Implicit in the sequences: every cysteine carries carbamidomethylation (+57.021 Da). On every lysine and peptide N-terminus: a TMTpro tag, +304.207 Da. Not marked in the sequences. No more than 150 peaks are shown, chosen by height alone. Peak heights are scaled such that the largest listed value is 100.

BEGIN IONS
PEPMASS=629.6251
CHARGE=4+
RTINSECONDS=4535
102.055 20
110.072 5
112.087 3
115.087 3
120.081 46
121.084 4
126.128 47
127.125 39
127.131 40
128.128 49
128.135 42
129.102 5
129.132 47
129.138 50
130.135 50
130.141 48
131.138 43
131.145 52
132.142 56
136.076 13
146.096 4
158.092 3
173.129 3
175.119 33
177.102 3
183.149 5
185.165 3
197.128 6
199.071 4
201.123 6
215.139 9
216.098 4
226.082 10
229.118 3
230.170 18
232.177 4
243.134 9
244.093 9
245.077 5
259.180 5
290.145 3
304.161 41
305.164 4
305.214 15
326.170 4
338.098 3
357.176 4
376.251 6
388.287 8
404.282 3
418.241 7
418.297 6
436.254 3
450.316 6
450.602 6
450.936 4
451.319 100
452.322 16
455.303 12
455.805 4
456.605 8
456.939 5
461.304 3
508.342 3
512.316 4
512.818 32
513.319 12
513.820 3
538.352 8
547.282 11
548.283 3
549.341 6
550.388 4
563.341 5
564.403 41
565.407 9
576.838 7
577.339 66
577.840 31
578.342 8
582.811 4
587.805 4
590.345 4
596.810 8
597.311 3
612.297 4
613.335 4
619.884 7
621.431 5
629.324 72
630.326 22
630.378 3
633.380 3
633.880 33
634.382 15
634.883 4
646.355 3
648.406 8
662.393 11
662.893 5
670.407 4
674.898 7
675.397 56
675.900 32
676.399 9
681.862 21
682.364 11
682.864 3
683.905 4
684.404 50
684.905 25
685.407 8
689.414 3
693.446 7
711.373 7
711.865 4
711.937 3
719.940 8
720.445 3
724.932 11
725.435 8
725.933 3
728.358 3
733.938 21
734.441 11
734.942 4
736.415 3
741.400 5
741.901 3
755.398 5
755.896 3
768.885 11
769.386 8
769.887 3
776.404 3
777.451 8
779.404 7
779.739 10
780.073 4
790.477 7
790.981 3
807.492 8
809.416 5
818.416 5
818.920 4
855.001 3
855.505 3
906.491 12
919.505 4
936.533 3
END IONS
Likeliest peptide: ATKDEITVLENELK
Reliability: almost certain, 99%
Molecular formula: C93[13C]21H194N20[15N]6O35
Calculated monoisotopic mass: 2514.4727 Da
Matched intensity: 66%
Order taken from the database: T2-K3
Fragment assignments: y1 = 451.319, y2 = 564.403, y3 = 693.446, y4 = 807.492, y5 = 936.533, b1 = 376.251, b3++ = 455.303, b4++ = 512.818, b5++ = 577.339, b6++ = 633.880, b7++ = 684.404, b8++ = 733.938, b9++ = 790.477, b10++ = 855.001, y5-NH3 = 919.505, b7-H2O++ = 675.397, b8-H2O++ = 724.932, internal TV-CO = 173.129, internal IT-H2O = 197.128, internal TV = 201.123, internal IT = 215.139, internal EN-CO = 216.098, internal EN-H2O = 226.082, internal EI = 243.134, internal EN = 244.093, internal DE = 245.077, internal LEN = 357.176, E immonium = 102.055, cleaved tag = 305.214, reporter = 126.128, reporter = 127.125, reporter = 127.131, reporter = 128.128, reporter = 128.135, reporter = 129.132, reporter = 129.138, reporter = 130.135, reporter = 130.141, reporter = 131.138, reporter = 131.145, reporter = 132.142, y1 M+1 = 452.322, b3++ M+1 = 455.805, b4++ M+1 = 513.319, b4++ M+2 = 513.820, y2 M+1 = 565.407, b5++ M+1 = 577.840, b5++ M+2 = 578.342, b6++ M+1 = 634.382, b6++ M+2 = 634.883, b7-H2O++ M+1 = 675.900, b7-H2O++ M+2 = 676.399, b7++ M+1 = 684.905, b7++ M+2 = 685.407, b8-H2O++ M+1 = 725.435, b8-H2O++ M+2 = 725.933, b8++ M+1 = 734.441, b8++ M+2 = 734.942, b9++ M+1 = 790.981, b10++ M+1 = 855.505

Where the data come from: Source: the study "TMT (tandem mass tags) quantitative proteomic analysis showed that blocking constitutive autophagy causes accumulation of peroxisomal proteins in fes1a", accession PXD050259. In terms of species, the sample is from Arabidopsis thaliana. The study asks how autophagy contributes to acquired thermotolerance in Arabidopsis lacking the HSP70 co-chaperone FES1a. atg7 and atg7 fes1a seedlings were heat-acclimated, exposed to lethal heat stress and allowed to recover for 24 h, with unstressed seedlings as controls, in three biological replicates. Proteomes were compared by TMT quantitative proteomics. Sample details: material: seedlings; medium: MS solid medium. Protease for the digest: trypsin. Which instrument and fragmentation? Q Exactive HF and HCD.